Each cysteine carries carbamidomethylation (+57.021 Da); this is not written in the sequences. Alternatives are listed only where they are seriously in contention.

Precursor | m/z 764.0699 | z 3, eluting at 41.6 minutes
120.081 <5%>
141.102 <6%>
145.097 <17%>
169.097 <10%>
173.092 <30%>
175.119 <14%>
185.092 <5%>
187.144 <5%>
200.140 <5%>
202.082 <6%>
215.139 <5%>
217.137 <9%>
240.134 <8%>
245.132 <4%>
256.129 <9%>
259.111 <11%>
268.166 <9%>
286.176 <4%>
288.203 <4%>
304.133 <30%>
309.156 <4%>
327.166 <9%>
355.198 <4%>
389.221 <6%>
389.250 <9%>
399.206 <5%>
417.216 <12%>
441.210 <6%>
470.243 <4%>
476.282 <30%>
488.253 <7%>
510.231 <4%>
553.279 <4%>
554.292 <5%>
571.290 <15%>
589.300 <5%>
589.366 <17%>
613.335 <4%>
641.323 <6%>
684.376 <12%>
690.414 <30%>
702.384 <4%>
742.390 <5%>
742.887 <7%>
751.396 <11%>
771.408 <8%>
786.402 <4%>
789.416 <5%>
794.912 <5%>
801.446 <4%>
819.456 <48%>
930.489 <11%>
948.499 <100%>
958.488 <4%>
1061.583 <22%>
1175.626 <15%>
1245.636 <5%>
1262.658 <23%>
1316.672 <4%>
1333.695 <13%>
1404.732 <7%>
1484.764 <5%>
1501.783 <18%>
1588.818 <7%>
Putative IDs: {"TAMIATISPAASNIEETLSTLR": "99%"}
PTMs: none | Chemical formula: C97H168N26O35S | Theoretical neutral mass: 2289.1886 Da | Error: -0.3 ppm | Share of listed intensity explained: 93% | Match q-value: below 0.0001 | From protein: Kinesin-like protein KIF14 (KIF14, Q15058) | Location: 672-693 | Organism: Homo sapiens | Measured neutral mass: 2289.188 Da
Interpreted peaks: y(1)+ 175.119, y(2)+ 288.203, y(3)+ 389.250, y(4)+ 476.282, y(5)+ 589.366, y(6)+ 690.414, y(7)+ 819.456, y(8)+ 948.499, y(9)+ 1061.583, y(10)+ 1175.626, y(11)+ 1262.658, y(12)+ 1333.695, y(13)+ 1404.732, y(14)+ 1501.783, y(14)++ 751.396, y(15)+ 1588.818, y(15)++ 794.912, b(2)+ 173.092, b(3)+ 304.133, b(4)+ 417.216, b(5)+ 488.253, b(6)+ 589.300, b(7)+ 702.384, b(8)+ 789.416, y(7)-H2O+ 801.446, y(8)-H2O+ 930.489, y(11)-NH3+ 1245.636, y(12)-NH3+ 1316.672, y(14)-NH3+ 1484.764, y(14)-H2O++ 742.390, y(14)-NH3++ 742.887, y(15)-NH3++ 786.402, b(4)-H2O+ 399.206, b(5)-H2O+ 470.243, b(6)-H2O+ 571.290, b(7)-H2O+ 684.376, b(8)-H2O+ 771.408, a(2)+ 145.097, a(4)+ 389.221, int(PA-CO) 141.102, int(PA) 169.097, int(SP) 185.092, int(TI-CO) 187.144, int(SN) 202.082, int(TI) 215.139, int(MI-CO) 217.137, int(PAA) 240.134, int(MI) 245.132, int(SPA) 256.129, int(IAT-H2O) 268.166, int(IAT) 286.176, int(SPAA) 327.166, int(PAASN) 441.210, int(PAASNI) 554.292

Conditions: Organism of origin: Homo sapiens. Sample details: material: stress granule immunoprecipitate; genotype: FUS wild type; treatment: anti-GFP pull-down (GFP-G3BP1); stress: sodium arsenite 0.5 mM. The enzyme used for digestion was trypsin. Acquired on Orbitrap Exploris 480 with HCD.